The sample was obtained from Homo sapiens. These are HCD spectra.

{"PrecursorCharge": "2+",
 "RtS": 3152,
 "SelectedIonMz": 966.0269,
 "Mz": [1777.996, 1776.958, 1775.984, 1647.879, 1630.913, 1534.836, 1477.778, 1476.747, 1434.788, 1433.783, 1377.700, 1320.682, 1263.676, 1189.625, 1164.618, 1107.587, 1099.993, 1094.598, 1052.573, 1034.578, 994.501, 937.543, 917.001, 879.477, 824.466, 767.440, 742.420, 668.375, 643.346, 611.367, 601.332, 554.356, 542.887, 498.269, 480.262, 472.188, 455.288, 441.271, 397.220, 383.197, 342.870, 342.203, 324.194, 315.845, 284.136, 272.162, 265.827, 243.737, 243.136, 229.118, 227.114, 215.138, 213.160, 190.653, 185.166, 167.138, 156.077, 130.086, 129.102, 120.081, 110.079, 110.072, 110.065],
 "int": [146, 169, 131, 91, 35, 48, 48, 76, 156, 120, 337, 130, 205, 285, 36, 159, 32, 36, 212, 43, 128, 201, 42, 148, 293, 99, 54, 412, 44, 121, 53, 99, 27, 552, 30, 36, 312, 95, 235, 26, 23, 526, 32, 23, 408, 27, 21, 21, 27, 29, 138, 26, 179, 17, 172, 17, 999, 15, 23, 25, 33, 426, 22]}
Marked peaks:
ion	m/z
immonium H	110.07
y1+	156.08
a2+	185.17
b2+	213.16
int(IT)	215.14
y2+	227.11
int(VE)	229.12
int(EI)	243.14
int(GIT)	272.16
y3+	284.14
b3-H2O+	324.19
b3+	342.20
y4+	397.22
int(VEIV)	441.27
b4+	455.29
y5-H2O+	480.26
y5+	498.27
b5+	554.36
y7+	668.38
b7+	742.42
y8+	767.44
y9+	824.47
b8+	879.48
y10+	937.54
b9+	994.50
y11-H2O+	1034.58
y11+	1052.57
b10+	1107.59
b11+	1164.62
y12+	1189.63
b12+	1263.68
b13+	1320.68
y14+	1377.70
b14+	1433.78
b14+ iso1	1434.79
y15+	1476.75
b15+	1534.84
b18+	1775.98
Possible sequences:
- LVEIVGMHDLGVGITLGAH	99%
Modified residues: none
Molecular formula: C86H143N23O25S
Mass error: +2.4 ppm
Matched intensity: 87%
From protein: Very long-chain specific acyl-CoA dehydrogenase, mitochondrial (ACADVL, P49748)
Residues: 163-181
Protein's organism: Homo sapiens
Precursor neutral mass: 1930.039 Da
Stretches of unproven order: L1-V2, G6-M7